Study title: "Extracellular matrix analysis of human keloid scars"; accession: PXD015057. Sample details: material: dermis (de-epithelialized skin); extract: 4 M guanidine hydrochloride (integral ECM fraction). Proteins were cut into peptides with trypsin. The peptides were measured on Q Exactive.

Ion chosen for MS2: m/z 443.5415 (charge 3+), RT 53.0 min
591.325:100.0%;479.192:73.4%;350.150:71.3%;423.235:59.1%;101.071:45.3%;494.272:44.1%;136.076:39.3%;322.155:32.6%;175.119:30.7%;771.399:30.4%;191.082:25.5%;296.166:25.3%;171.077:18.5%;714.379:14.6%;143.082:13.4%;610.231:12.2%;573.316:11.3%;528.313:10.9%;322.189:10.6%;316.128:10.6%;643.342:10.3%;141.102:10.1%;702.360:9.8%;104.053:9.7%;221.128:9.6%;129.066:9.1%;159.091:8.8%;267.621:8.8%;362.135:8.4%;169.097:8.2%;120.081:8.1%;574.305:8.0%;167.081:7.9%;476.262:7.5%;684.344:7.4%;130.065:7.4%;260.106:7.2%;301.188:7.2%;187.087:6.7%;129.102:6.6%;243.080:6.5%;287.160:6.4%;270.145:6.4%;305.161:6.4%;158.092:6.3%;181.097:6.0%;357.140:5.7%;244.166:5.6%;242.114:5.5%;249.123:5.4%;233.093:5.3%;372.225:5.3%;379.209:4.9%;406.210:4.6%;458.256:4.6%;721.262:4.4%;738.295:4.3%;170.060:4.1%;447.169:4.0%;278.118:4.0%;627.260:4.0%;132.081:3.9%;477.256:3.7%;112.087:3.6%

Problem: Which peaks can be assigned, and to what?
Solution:
101.07: Q immonium
104.05: M immonium
112.09: R-NH3 immonium
120.08: F immonium
136.08: Y immonium
141.10: int PA-CO
158.09: y1-NH3
159.09: W immonium
169.10: int PA
175.12: y1
221.13: int TF-CO
249.12: int TF
260.11: int MQ
270.15: int PAT
287.16: y5-H2O²⁺
296.17: y5²⁺
305.16: y2-NH3
316.13: int WE
322.16: a2
322.19: y2
350.15: b2
406.21: y3-NH3
423.24: y3
447.17: int WEM
476.26: y4-H2O
479.19: b3
494.27: y4
573.32: y5-H2O
591.33: y5
610.23: b4
702.36: y6-NH3
721.26: b5-NH3
738.30: b5

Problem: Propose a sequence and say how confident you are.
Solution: YWEMQPATFR 0.99

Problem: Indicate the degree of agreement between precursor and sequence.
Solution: The theoretical m/z is 443.5413, which gives an error of +0.5 ppm.

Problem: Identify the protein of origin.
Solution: Asporin (ASPN, Q9BXN1), residues 356 to 365.